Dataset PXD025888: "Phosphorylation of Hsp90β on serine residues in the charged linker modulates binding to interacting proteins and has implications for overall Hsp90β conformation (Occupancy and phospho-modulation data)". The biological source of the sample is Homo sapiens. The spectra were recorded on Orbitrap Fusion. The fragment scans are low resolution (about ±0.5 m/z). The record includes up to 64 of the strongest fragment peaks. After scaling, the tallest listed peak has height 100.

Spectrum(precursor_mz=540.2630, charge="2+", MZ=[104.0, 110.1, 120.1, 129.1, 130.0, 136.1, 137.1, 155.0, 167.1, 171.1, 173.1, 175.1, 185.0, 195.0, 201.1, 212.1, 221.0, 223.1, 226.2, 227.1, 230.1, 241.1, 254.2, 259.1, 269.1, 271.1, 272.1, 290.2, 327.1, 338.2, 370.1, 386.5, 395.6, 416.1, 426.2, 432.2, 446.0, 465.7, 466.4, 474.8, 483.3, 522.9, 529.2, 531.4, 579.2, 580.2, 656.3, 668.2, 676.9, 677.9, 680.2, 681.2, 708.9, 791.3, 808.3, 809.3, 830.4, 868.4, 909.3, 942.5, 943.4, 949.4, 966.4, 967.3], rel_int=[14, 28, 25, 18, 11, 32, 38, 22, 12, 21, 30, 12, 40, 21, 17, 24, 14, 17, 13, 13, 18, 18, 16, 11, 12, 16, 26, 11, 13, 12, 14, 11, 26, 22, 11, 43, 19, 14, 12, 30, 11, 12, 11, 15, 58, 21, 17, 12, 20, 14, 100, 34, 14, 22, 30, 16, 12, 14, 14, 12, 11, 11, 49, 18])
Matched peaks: 185.0 y1; 432.2 y3; 579.2 y4; 290.2 y4^2+; 680.2 y5; 808.3 y6; 909.3 y7; 966.4 y8; 171.1 b2; 167.1 y1-H2O; 949.4 y8-NH3; 254.2 b3-H2O or y2-H2O; 272.1 y2 or b3; 791.3 b7-NH3 or y6-NH3; 531.4 p-H2O^2+; 120.1 Imm-F; 580.2 y4 M+1; 681.2 y5 M+1; 809.3 y6 M+1; 967.3 y8 M+1
Top candidate: LGTQTFC(cam)SR(+10)
Confidence in the match: confident, 99%
Next best: -
PTMs: carbamidomethylation on C7 and a heavy SILAC label on R9
Elemental formula: C38[13C]6H72N10[15N]4O15S
Calculated mass: 1078.5105 Da
Order taken from the database: C7-S8